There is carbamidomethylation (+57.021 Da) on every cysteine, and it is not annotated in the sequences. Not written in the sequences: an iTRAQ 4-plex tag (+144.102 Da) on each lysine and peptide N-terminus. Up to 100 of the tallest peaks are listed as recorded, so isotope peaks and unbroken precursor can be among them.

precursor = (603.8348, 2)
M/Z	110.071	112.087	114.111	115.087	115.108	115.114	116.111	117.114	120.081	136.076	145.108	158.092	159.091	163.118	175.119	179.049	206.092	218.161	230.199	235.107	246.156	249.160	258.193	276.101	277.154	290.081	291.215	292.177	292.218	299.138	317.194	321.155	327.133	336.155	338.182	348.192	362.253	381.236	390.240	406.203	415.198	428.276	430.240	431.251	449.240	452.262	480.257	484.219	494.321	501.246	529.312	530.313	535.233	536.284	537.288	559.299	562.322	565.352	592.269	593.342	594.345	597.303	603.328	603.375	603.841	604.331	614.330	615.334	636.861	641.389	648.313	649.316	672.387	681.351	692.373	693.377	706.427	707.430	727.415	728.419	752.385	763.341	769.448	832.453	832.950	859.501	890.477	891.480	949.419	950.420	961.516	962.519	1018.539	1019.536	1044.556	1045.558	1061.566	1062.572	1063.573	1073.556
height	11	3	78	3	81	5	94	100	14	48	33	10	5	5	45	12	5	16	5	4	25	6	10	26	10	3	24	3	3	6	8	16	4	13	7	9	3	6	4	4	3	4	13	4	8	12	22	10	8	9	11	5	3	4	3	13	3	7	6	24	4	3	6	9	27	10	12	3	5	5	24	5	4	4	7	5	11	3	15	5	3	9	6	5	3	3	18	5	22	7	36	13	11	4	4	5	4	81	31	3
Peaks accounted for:
112.087	R-17 immonium
114.111	reporter ion
115.108	reporter ion
115.114	reporter ion
116.111	reporter ion
117.114	reporter ion
136.076	Y immonium
145.108	tag ion
158.092	y1-17
175.119	y1
218.161	a1
246.156	b1
317.194	b2
321.155	y2-17
338.182	y2
348.192	int(AYL)
390.240	int(YLL)
452.262	a3
480.257	b3
484.219	y3-17
501.246	y3
593.342	b4
594.345	b4 M+1
597.303	y4-17
614.330	y4
615.334	y4 M+1
706.427	b5
707.430	b5 M+1
727.415	y5
728.419	y5 M+1
890.477	y6
891.480	y6 M+1
961.516	y7
962.519	y7 M+1
Match: TAYLLYYR (0.99)
Modifications: only the fixed ones
Molecular formula: C56[13C]3H87N12[15N]O14
Calculated mass: 1205.6566 Da
Error: -1.3 ppm
Explained intensity: 57%
Backbone bonds with an ion: 7 of 7
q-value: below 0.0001
Organism: Mus musculus

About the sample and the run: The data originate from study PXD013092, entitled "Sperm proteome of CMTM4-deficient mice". Sample: Mus musculus. Conditions of this sample: material: sperm; itraq mix: Cmtm4 knockout and wild type. Proteolysis: trypsin. For these measurements the instrument was Q Exactive.